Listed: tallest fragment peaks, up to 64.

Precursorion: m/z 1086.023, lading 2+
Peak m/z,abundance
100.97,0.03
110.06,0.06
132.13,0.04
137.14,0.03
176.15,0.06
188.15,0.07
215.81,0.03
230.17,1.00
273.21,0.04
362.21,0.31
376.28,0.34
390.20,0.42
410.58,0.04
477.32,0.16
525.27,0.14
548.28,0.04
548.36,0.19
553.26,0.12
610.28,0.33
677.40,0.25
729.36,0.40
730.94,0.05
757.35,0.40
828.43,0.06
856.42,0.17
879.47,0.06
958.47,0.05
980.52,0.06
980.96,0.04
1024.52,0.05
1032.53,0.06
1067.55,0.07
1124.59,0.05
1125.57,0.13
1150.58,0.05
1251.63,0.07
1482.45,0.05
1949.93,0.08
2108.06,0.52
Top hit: [TMT6plex]-C[Carbamidomethyl]YGFVTM[Oxidation]STSDEATK[TMT6plex] [very high, 99%]
Formula: C87[13C]8H149N19[15N]2O32S2
Theoretical neutral mass: 2170.0328 Da
Bonds covered: 12 of 14
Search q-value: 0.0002
Protein: Scaffold attachment factor B2 (SAFB2, Q14151)
Organism: Homo sapiens
Observed mass: 2170.031 Da
Identified fragments: 230.17 cleaved tag; 390.20 b1; 729.36 a4; 757.35 b4; 376.28 y1; 610.28 b3; 362.21 a1; 677.40 y4; 548.36 y3; 856.42 b5; 477.32 y2; 525.27 a2; 553.26 b2; 1251.63 y10-64; 1067.55 y8; 980.52 y7; 828.43 a5; 879.47 y6; 1150.58 y9-64

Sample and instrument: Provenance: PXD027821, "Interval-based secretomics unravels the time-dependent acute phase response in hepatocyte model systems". The sample was sourced from Homo sapiens. Experimental condition: material: secretome (cell culture supernatant). Digestion enzyme: trypsin. Run on Q Exactive.